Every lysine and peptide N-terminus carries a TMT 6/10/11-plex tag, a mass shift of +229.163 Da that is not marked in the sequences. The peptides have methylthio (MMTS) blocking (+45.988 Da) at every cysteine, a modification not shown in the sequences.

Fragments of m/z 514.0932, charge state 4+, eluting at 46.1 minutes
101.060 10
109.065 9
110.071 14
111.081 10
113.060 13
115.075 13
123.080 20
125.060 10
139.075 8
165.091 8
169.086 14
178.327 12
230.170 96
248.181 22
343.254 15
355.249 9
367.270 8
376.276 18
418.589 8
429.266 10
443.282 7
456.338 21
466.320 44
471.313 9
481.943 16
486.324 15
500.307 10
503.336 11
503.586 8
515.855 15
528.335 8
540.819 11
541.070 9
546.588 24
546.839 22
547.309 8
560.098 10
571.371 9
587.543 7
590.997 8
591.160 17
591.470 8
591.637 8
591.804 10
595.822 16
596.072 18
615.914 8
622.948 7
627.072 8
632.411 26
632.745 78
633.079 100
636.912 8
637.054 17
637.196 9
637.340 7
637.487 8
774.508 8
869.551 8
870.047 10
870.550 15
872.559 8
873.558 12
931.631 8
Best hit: LIPRNTVVPTKK
Estimated probability: 0.90
Modified residues: only the fixed ones; Precursor mass error: +2.2 ppm; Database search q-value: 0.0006; Organism: Mus musculus; Observed mass: 2052.344 Da; Residues the ladder does not order: P3-R4, T6-V7, P9-T10
What each peak is: y1 +K at 376.28 | y2++ +K at 367.27 | y4 +PT at 931.63 | y4++ at 466.32 | y5++ +V at 515.86 | y7++ +TV at 615.91 | b1 +L at 343.25 | b2 +I at 456.34 | b4++ +PR at 355.25 | whole tag at 230.17

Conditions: Sample: Mus musculus. The sample: strain: C57BL/6J; material: quadriceps muscle; extract: TiO2 phosphopeptide enrichment (acetyl-lysine flow-through); sex: male; mixed groups: young, aged, aged + Corylin, pooled reference. Cleavage enzyme: trypsin. Spectrometer: Orbitrap Fusion Lumos.